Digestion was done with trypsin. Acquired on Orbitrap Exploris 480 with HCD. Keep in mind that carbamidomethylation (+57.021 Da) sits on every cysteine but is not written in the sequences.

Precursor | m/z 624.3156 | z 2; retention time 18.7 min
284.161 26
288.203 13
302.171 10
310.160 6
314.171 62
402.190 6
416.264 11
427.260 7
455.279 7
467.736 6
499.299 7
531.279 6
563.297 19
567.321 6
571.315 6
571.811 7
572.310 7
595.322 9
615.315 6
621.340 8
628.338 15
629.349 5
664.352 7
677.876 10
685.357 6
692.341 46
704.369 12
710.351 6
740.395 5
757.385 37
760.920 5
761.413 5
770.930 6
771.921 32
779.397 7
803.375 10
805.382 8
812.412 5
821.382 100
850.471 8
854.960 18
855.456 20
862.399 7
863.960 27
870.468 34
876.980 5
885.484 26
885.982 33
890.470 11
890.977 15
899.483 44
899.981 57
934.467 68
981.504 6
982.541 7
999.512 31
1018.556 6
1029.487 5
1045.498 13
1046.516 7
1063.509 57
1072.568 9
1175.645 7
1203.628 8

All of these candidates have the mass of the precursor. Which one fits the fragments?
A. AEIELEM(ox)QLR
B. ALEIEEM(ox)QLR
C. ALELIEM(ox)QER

B, i.e. ALEIEEM(ox)QLR. Series b and y, matched ions: 7 for A, 10 for B and 6 for C.

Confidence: near certain
Fragment ions:
288.203	y2
416.264	y3
563.297	y4
692.341	y5
821.382	y6
934.467	y7
467.736	y7²⁺
1063.509	y8
314.171	b3
427.260	b4
499.299	y4-CH4SO
628.338	y5-CH4SO
757.385	y6-CH4SO
803.375	y6-H2O
402.190	y6-H2O²⁺
870.468	y7-CH4SO
999.512	y8-CH4SO
1045.498	y8-H2O
615.315	parent-H2O²⁺